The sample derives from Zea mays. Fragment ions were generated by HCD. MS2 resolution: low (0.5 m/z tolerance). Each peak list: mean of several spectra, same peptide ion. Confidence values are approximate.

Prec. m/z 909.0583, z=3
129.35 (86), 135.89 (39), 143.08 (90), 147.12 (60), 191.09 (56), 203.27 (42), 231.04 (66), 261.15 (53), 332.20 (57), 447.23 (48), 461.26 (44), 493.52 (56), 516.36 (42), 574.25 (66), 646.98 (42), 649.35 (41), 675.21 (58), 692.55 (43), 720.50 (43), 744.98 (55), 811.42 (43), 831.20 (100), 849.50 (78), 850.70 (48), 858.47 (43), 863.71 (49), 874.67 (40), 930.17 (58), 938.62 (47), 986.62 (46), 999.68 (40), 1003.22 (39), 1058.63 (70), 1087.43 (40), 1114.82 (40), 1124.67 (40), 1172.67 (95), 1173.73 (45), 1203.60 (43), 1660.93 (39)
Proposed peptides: {"VMTM(ox)LEEQSPDFVDTHEASDDANK": 0.95, "VM(ox)TMLEEQSPDFVDTHEASDDANK": 0.05}
The doubt is over which residue is modified.
Modifications: oxidation on M4
Formula: C112H173N29O46S2
Intensity explained: 43%
Bond coverage: 13 of 23
Order not shown by the fragments: V1-M2, T3-E6, P10-D14, S19-D20, D21-A22
Ion assignments (best match): 147.12 = y1, 203.27 = a2, 231.04 = b2, 261.15 = y2, 332.20 = y3 or b3, 447.23 = y4, 574.25 = b5-H2O, 649.35 = y6, 720.50 = y7, 831.20 = y15²⁺, 849.50 = y8, 850.70 = y8 M+1, 874.67 = y16²⁺, 938.62 = y17²⁺, 986.62 = y9, 1003.22 = y18²⁺, 1087.43 = y10